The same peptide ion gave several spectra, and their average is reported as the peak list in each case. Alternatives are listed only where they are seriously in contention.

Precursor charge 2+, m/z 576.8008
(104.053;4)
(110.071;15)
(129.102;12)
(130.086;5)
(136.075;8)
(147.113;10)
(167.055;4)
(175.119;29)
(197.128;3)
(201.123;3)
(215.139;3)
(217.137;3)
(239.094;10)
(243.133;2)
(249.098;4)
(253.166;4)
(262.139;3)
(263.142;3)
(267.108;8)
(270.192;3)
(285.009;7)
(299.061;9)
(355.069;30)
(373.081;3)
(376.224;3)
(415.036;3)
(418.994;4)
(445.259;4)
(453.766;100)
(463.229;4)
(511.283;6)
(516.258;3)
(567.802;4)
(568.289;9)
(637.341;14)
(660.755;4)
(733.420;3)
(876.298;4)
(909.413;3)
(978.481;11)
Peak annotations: 175.12 [y1 +R] | 637.34 [y5] | 453.77 [y7^2+ +IR] | 511.28 [y8^2+ +N[Deamidated]] | 516.26 [b4] | 978.48 [b8] | 568.29 [precursor-17^2+] | 270.19 [internal IR] | 463.23 [internal PLHD] | 104.05 [immonium M] | 110.07 [immonium H]
Top hit: MN[Deamidated]IRPLHDR, 99%
Mods: deamidation on N2
Matched intensity: 55%
Bond coverage: 4 of 8
Source protein: Co-chaperonin GroES (groES, P0A6F9)
Position in protein: 1-9
Organism: Escherichia coli
Stretches of unproven order: I3-R4, P5-D8

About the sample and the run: The biological material was derived from Escherichia coli. Which fragmentation method? HCD.